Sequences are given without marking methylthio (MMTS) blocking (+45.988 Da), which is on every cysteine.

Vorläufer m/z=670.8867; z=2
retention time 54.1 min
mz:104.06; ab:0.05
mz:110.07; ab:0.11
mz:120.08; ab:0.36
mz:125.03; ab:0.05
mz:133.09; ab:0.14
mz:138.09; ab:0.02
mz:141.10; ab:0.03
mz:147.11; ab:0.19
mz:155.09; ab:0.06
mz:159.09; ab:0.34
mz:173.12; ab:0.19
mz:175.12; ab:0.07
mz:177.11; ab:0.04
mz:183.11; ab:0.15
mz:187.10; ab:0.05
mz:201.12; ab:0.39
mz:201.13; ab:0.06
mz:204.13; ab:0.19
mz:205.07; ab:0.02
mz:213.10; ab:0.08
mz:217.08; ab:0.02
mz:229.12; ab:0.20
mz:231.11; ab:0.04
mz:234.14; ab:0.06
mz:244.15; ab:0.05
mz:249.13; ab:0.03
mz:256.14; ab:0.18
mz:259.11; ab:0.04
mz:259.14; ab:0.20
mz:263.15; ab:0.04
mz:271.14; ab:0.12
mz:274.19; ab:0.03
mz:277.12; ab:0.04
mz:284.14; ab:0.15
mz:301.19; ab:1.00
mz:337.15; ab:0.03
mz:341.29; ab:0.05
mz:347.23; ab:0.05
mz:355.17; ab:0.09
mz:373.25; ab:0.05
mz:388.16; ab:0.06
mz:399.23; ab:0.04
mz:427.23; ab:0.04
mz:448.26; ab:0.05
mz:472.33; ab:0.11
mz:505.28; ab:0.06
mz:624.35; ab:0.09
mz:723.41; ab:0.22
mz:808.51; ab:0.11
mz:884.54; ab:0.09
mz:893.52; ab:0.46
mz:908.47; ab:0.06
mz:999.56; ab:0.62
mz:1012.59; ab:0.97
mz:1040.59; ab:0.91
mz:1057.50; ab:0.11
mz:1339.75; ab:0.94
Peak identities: 147.11 y1+ +K; 204.13 y2+ +G; 301.19 y3+ +P; 448.26 y4+ +F; 505.28 y5+ +G; 355.17 b3+ +[+26.0157]-RGD; 624.35 b6+ +IVG; 723.41 b7+ +V; 893.52 b9+ +IG; 1040.59 b10+ +F; 1012.59 a10+; 120.08 Imm-F
Proposed sequence: [+26.0157]-RGDIVGVIGFPGK - 40%; or none of these - 60%

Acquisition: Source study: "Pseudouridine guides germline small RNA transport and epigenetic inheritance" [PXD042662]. The origin of the sample is Arabidopsis thaliana. Sample details: extract: anti-GFP immunoprecipitation. Proteins were proteolysed with trypsin. Instrument for these spectra: Orbitrap Exploris 480.